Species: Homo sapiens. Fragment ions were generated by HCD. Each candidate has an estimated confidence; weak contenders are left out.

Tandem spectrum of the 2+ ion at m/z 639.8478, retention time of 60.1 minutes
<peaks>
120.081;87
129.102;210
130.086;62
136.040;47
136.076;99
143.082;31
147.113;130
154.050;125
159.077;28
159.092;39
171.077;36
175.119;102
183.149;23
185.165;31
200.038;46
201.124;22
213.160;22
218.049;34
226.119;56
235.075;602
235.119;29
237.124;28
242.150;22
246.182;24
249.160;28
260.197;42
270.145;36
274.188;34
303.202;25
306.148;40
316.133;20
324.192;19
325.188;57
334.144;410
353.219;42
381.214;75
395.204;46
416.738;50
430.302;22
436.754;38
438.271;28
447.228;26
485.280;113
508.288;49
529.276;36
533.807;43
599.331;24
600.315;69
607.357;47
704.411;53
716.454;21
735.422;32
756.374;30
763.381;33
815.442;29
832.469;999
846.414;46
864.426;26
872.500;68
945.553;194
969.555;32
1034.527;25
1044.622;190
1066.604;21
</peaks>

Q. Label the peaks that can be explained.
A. y7 (832.469), b2 (235.075), b3 (334.144), y8 (945.553), y9 (1044.622), y1 (175.119), Imm-Y (136.076), internal PQV (325.188), internal PQ (226.119), y7 2+ (416.738), y4 (508.288), y5 (607.357), y3 (395.204), a3 (306.148), b2-CH4SO (171.077), b3-CH4SO (270.145), y6 (735.422), internal VL-CO (185.165), y7-NH3 (815.442), internal VLPQ (438.271), b4 (447.228), internal VL (213.160), b3-H2O (316.133)

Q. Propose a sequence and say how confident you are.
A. SM(+15.99)VLPQVIGYR - near certain, 99%

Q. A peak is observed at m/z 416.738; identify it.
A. Ion: y7 2+. m/z: 416.738. Corresponds to the last 7 residues (PQVIGYR), charge 2+.

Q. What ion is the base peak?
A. The identity of the m/z 832.469 peak is y7: the last 7 residues (PQVIGYR), charge 1+.